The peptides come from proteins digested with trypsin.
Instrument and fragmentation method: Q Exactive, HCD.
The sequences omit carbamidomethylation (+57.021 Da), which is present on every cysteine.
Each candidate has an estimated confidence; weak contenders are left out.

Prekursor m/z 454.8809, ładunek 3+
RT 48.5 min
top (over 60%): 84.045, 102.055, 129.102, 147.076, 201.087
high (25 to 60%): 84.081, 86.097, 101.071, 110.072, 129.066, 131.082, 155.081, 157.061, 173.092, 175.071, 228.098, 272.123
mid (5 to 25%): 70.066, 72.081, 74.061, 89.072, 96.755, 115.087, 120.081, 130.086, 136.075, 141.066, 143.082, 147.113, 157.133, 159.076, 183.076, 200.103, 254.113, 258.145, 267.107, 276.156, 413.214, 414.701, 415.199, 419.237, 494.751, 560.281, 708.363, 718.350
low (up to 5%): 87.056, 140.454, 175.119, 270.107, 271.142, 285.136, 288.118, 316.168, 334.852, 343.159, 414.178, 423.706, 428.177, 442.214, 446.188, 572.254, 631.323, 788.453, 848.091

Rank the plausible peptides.
* SSAEAAQSAFHEK: 99%

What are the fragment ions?
147.113 (y1); 74.061 (y1^2); 276.156 (y2); 413.214 (y3); 560.281 (y4); 631.323 (y5); 316.168 (y5^2); 718.350 (y6); 423.706 (y7^2); 494.751 (y9^2); 175.071 (b2); 446.188 (b5); 129.102 (y1-18); 130.086 (y1-17); 258.145 (y2-18); 414.701 (y7-18^2); 415.199 (y7-17^2); 157.061 (b2-18); 228.098 (b3-18); 428.177 (b5-18); 147.076 (a2); 254.113 (int(AEA-18)); 270.107 (int(SAE-18)); 271.142 (int(AAQ)); 272.123 (int(AEA)); 288.118 (int(SAE)); 343.159 (int(AEAA)); 414.178 (int(FHE)); 84.045 (imm E-18); 84.081 (imm K-17); 101.071 (imm Q); 102.055 (imm E); 110.072 (imm H); 120.081 (imm F)